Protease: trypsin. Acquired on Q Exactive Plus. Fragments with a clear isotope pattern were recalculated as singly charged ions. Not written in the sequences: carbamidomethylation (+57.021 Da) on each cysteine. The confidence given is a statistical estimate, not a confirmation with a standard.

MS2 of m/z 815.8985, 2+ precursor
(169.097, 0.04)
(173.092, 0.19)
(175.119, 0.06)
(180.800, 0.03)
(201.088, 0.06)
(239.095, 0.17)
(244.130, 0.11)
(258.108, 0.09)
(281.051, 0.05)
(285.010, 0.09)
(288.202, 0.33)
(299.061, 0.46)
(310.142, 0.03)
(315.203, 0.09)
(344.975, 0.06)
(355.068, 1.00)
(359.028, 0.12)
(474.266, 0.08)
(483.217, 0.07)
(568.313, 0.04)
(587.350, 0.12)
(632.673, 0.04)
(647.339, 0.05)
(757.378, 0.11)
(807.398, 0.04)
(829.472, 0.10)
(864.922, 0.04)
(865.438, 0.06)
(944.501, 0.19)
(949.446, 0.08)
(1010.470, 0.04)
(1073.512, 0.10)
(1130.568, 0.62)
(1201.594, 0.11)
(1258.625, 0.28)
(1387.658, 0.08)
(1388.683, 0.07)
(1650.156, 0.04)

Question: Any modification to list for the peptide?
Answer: None.

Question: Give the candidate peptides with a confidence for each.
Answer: TAAEGAGEDEILADIR [confident, 99%]

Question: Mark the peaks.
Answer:
175.119 y1 +R
288.202 y2 +I
474.266 y4 +AD
587.350 y5 +L
829.472 y7 +EI
944.501 y8 +D
1130.568 y10 +GE
1201.594 y11 +A
1258.625 y12 +G
1387.658 y13 +E
173.092 b2 +TA
244.130 b3 +A
483.217 b6-H2O
201.088 int AE
258.108 int AEG

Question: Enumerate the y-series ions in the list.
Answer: y1, y2, y4, y5, y7, y8, y10, y11, y12 and y13.